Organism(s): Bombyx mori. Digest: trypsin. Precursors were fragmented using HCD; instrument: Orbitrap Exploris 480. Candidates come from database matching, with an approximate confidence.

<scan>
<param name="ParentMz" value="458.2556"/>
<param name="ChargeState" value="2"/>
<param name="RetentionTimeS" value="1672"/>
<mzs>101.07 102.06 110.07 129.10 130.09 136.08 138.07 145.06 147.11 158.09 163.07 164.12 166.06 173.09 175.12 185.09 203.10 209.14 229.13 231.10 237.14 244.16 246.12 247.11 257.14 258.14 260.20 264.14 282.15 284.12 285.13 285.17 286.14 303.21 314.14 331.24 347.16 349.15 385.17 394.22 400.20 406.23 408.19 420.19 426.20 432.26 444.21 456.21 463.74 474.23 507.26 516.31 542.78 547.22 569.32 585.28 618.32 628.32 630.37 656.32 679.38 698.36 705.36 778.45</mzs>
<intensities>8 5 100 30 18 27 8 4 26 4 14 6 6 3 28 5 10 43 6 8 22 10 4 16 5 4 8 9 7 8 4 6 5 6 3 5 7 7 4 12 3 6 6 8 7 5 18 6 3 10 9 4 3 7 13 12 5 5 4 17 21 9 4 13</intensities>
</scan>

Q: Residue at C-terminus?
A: K, that is, lysine.

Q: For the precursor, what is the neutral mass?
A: 914.497 Da; that is (m/z − 1.00728) times 2.

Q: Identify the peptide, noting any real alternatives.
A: HVYGQALK
How sure: secure, 99%
Next best: n/a

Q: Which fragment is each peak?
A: 101.07 Imm-Q, 110.07 Imm-H, 129.10 y1-H2O, 130.09 y1-NH3, 136.08 Imm-Y, 147.11 y1, 209.14 a2, 237.14 b2, 260.20 y2, 331.24 y3, 349.15 int(YGQ), 400.20 b3, 420.19 int(YGQA), 585.28 b5, 628.32 a6, 656.32 b6, 679.38 y6, 778.45 y7

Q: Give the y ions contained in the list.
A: y1, y2, y3, y6 and y7.

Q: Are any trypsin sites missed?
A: None were missed.

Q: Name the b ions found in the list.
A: b2, b3, b5 and b6.